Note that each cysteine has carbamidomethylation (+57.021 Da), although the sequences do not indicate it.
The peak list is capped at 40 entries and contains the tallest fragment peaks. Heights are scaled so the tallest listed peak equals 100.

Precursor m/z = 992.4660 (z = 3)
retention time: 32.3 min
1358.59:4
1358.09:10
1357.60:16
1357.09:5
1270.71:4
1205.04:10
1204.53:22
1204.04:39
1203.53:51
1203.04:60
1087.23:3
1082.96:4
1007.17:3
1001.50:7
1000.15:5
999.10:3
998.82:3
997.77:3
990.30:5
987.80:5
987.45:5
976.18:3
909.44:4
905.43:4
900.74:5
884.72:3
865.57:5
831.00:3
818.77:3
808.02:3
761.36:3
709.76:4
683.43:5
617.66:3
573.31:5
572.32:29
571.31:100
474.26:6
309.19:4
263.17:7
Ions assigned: y2 at 263.17, y4 at 474.26, y5 at 571.31, b7 at 683.43, b23 2+ at 1203.04, b26 2+ at 1357.09, y5 iso1 at 572.32
Peptide: AGIVVDKPPSTMQFEDDDHGPPAPPNPF
Confidence: about even, 60%
Other candidates: something unlisted [about even, 40%]

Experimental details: Sample from Homo sapiens. Recorded for this sample: material: neural retina; clinical group: healthy (no visual impairment). The digesting enzyme was chymotrypsin. Which instrument? timsTOF Pro 2. The fragment scans are low resolution (about ±0.5 m/z).